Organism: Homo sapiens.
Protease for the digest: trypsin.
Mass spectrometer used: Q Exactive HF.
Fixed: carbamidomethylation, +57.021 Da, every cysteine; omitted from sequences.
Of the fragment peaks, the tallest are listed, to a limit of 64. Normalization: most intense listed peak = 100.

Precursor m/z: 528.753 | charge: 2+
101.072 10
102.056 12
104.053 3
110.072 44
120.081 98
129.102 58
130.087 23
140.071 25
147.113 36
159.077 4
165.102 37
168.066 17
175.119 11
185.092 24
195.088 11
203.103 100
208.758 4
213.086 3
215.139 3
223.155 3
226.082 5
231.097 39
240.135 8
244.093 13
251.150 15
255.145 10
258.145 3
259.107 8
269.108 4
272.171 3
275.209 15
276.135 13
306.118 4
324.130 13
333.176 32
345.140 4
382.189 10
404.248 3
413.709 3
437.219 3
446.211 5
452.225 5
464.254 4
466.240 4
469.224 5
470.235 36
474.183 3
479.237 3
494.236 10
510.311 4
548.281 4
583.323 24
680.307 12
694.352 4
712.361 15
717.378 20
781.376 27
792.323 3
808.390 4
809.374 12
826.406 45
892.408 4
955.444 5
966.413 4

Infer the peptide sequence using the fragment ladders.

Precursor record: m/z 528.753 | charge 2+ | neutral mass 1055.491 Da.

Series: y; read from: C-terminus; start: water plus a proton (19.018):
y1 147.113: +128.095 = K
y 333.176: +186.063 = maybe W, or A + D, or E + G; order not shown
y 470.235: +137.059 = H
y 583.323: +113.088 = L/I
y 712.361: +129.038 = E
y 826.406: +114.045 = N
y 955.444: +129.038 = E
Step from the last y ion to MH+: 101.05 = T

Series: b; read from: N-terminus; start: a proton (1.007):
b2 231.097: +230.090 = maybe E + T, or M + V; order not shown
b3 345.140: +114.043 = N
b4 474.183: +129.043 = E

These singly charged ions give only part of the sequence: TENELH[gap 186.063]K. Each L may be isoleucine.

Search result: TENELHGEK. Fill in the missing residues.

186.063 Da is GE, whose residues add up to 186.064.
Its calculated mass is 1055.488 Da, and the precursor gives 1055.491.

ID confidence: confident
Peak annotations: 102.056 = immonium E, 110.072 = immonium H, 129.102 = y(1)-H2O, 130.087 = y(1)-NH3, 147.113 = y(1), 195.088 = internal-HG, 203.103 = a(2), 213.086 = b(2)-H2O, 223.155 = internal-LH-CO, 226.082 = internal-EN-H2O, 231.097 = b(2), 244.093 = internal-EN, 251.150 = internal-LH, 258.145 = y(2)-H2O, 306.118 = internal-HGE-H2O, 324.130 = internal-HGE, 333.176 = y(3), 345.140 = b(3), 413.709 = y(7) 2+, 452.225 = y(4)-H2O, 469.224 = y(8)-H2O 2+, 470.235 = y(4), 474.183 = b(4), 494.236 = internal-NELH, 583.323 = y(5), 694.352 = y(6)-H2O, 712.361 = y(6), 808.390 = y(7)-H2O, 809.374 = y(7)-NH3, 826.406 = y(7), 955.444 = y(8)